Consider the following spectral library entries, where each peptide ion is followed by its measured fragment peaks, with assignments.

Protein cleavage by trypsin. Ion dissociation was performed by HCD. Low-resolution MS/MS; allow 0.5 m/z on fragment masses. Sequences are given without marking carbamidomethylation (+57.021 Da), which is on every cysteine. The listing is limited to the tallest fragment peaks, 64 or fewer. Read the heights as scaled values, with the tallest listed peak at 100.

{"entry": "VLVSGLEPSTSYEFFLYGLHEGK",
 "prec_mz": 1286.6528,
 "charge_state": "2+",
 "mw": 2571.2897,
 "mz_values": [213.1,640.2,470.3,1874.9,803.4,185.1,916.4,1063.5,1875.8,456.3,1210.7,258.1,357.2,937.9,804.4,486.3,268.1,641.3,452.2,387.0,380.1,312.3,226.1,339.2,600.3,267.1,300.0,541.2,204.1,1876.9,1064.4,917.4,500.2,599.2,468.2,959.4,281.2,581.2,471.2,437.3,458.3,442.3,343.2,243.1,315.1,776.4,1339.7,342.1,583.3,1072.5,411.3,1211.7,244.1,368.1,425.1,699.2,399.1,329.2,441.1,670.1,1543.7,1502.7,942.3,1008.5],
 "intensity_values": [100,88,79,65,57,45,44,44,44,35,34,34,33,31,29,25,25,25,24,24,24,23,22,22,21,20,19,19,18,18,18,18,17,17,17,16,16,15,15,15,15,15,15,15,14,14,14,14,13,13,13,13,12,12,12,12,12,12,12,11,11,11,11,11],
 "annotation": ["b2","y6","y4","y16","y7","a2","y8","y9","y16 M+1","b5","y10","","","y16^2","y7 M+1","","","y6 M+1","y4-H2O","","","b3","","","","","","","y2","","y9 M+1","y8 M+1","","","","","","","y4 M+1","","","","","","y3-H2O","","y11","","y5","","","y10 M+1","","","","","","","","","","y12","",""]}
Assignment confidence: 99%

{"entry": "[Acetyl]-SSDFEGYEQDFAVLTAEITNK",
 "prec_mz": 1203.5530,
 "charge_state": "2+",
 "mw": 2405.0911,
 "mz_values": [665.2,776.4,889.5,332.1,479.1,362.1,475.2,314.1,415.2,433.1,675.3,608.2,334.1,277.1,988.6,451.1,890.5,811.3,1059.5,1578.8,461.1,777.3,604.3,593.3,1321.6,828.3,296.1,203.1,261.1,350.1,590.1,722.3,573.1,480.1,666.3,518.1,199.1,516.1,829.2,1798.9,345.1,1207.6,647.2,629.2,1449.8,304.1,355.2,1206.7,476.0,572.2,591.1,989.3,657.4,940.4,392.2,951.2,554.1,244.0,810.2,628.2,759.3,452.1,648.2,957.4],
 "intensity_values": [100,99,97,92,83,74,72,61,51,48,48,45,44,42,42,39,34,29,28,27,27,26,26,25,25,24,24,23,22,22,21,21,21,21,21,20,19,19,19,18,18,18,18,18,18,18,18,18,17,16,16,16,16,16,16,15,15,15,15,15,15,15,15,15],
 "annotation": ["b6","y7","y8","b3","b4","y3","y4","b3-H2O","","","y6","b5","","","y9","a4","y8 M+1","","y10","y14","b4-H2O","y7 M+1","y5","","y12","b7","","","y2","","b5-H2O","","","b4 M+1","b6 M+1","","b2-H2O","","","y16","y3-NH3","","b6-H2O","","y13","a3","","y11","y4 M+1","","","","y6-H2O","","","","","","b7-H2O","","y7-NH3","","","b8"]}
Assignment confidence: 99%

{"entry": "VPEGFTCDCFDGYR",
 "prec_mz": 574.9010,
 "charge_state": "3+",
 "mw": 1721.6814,
 "mz_values": [395.2,510.2,657.3,175.1,817.3,502.3,530.3,932.4,431.2,403.2,514.2,284.1,136.0,906.4,133.2,613.3,631.3,227.1,658.2,158.1,396.2,276.0,493.2,360.1,378.1,341.6,193.1,807.3,648.3,169.2,532.2,531.2,197.1,511.3,383.1,700.3,818.3,791.3,280.1,263.0,377.1,975.4,492.2,510.9,321.2,302.2,338.1,185.0,603.2,199.1,907.4,293.1,320.1,230.0,286.1,316.1,394.8,326.2,307.1,923.4,503.2,640.2,262.1,933.4],
 "intensity_values": [100,63,52,22,21,21,18,16,15,15,14,13,13,12,12,12,12,11,10,9,9,8,8,7,7,7,7,7,7,7,7,6,6,6,6,6,6,6,6,6,5,5,5,5,5,5,4,4,4,4,4,4,4,4,4,4,4,4,4,4,4,4,4,4],
 "annotation": ["y3","y4","y5","y1","y6","a5","b5","y7","","","","","imm Y","b8","","b6-H2O","b6","","y5 M+1","y1-NH3","","","","","y3-NH3","","","","","a2","","b5 M+1","b2","","b4","","y6 M+1","b7","","","","","","","y2-NH3","","y2","","","","b8 M+1","","","","","","","b3","","","","","","y7 M+1"]}
Assignment confidence: 98%

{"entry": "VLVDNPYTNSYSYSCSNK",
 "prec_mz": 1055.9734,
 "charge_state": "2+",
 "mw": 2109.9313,
 "mz_values": [845.3,213.1,595.2,185.2,1570.6,1095.4,1310.5,1008.4,329.1,169.1,508.1,348.1,1311.5,274.0,312.1,758.2,1571.6,1209.4,261.1,344.2,233.2,1474.5,204.0,186.1,168.1,409.1,524.1,759.2,846.3,310.1,313.1,1210.4,211.3,476.2,442.2,1192.4,215.1,362.1,778.2,328.2,546.1,550.1,330.2,265.1,1475.0,595.6,560.2,1473.6,425.1,230.0,740.3,847.3,426.9,202.0,524.4,591.0,570.8,1552.6,223.0,178.9,1250.5,578.1,185.6,1045.5],
 "intensity_values": [100,82,72,62,61,43,42,42,31,31,29,29,29,27,27,26,26,24,24,22,21,21,19,18,18,18,17,17,17,17,16,16,16,16,16,15,15,15,15,15,15,14,14,14,14,14,13,13,13,13,13,12,12,12,12,12,12,12,12,11,11,11,11,11],
 "annotation": ["y7","b2","y5","a2","y13","y9","y11","y8","","","y4","y3","y11 M+1","","b3","y6","y13 M+1","y10","y2","","","","","","","b4-H2O","","y6 M+1","y7 M+1","","","y10 M+1","","","","y10-NH3","","","","","","","","","","","","y12","","","y6-H2O","","","","","","","y13-H2O","","","","","",""]}
Assignment confidence: 99%